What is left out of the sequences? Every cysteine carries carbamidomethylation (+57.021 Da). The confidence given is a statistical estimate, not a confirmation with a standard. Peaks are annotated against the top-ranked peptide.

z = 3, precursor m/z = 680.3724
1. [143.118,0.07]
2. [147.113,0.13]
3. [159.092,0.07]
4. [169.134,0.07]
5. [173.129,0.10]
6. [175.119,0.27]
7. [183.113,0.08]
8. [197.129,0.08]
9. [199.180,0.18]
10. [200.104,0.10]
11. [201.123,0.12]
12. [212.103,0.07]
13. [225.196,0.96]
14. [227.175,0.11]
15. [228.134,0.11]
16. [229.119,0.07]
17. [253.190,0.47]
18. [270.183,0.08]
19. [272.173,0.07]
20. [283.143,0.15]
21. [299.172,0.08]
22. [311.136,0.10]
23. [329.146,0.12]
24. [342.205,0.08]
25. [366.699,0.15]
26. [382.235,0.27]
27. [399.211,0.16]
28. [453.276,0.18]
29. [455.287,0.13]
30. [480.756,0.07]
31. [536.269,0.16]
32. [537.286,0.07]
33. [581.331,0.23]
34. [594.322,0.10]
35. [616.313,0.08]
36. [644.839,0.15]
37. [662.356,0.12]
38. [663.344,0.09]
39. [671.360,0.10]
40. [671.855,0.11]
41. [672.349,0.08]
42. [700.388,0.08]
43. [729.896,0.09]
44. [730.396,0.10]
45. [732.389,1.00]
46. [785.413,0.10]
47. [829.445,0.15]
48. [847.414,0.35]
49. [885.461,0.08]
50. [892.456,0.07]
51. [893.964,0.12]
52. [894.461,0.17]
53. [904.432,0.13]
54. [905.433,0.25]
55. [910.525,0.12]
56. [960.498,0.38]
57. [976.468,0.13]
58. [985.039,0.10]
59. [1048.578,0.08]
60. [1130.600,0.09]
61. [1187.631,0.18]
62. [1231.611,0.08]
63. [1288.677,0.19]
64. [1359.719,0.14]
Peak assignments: y1 +R at 175.119, y3 +SH at 399.211, y4 +H at 536.269, y6 +PV at 732.389, y6++ at 366.699, y7 +D at 847.414, y8 +I at 960.498, y8++ at 480.756, y10 +GI at 1130.600, y11 +G at 1187.631, y11++ at 594.322, y12 +T at 1288.677, y12++ at 644.839, y13 +A at 1359.719, y14++ +V at 729.896, y16++ +AQ at 829.445, y17++ +E at 893.964, b2 +[Delta:H(2)C(2)]-LL at 253.190, b3 +E at 382.235, b4 +A at 453.276, b5 +Q at 581.331, y13-H2O++ at 671.360, y13-NH3++ at 671.855, y15-NH3++ at 785.413, y17-NH3++ at 885.461, a2 at 225.196, int PV-CO at 169.134, int PV at 197.129, int II-CO at 199.180, int AQ at 200.104, int ID-CO at 201.123, int II at 227.175, int QV at 228.134, int ID at 229.119, int AQV at 299.172, int EAQ-H2O at 311.136, int EAQ at 329.146, int IID at 342.205, y14++ 13C at 730.396, y17++ 13C at 894.461
Interpretation: [Delta:H(2)C(2)]-LLEAQVATGGIIDPVHSHR
Estimated probability: 0.85
PTMs: an acetaldehyde adduct on the N-terminus
Calculated monoisotopic mass: 2038.0960 Da
Matched intensity: 76%
Cleavages seen: 14 of 18
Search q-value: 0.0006
Protein's organism: Mus musculus
Measured neutral mass: 2038.095 Da

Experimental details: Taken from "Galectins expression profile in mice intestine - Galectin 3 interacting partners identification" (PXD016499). Species of origin: Mus musculus. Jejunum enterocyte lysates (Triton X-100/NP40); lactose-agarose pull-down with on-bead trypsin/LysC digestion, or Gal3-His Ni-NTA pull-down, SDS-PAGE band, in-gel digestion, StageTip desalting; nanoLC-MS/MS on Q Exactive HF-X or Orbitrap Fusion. Digest: trypsin. The data were collected using HCD fragmentation.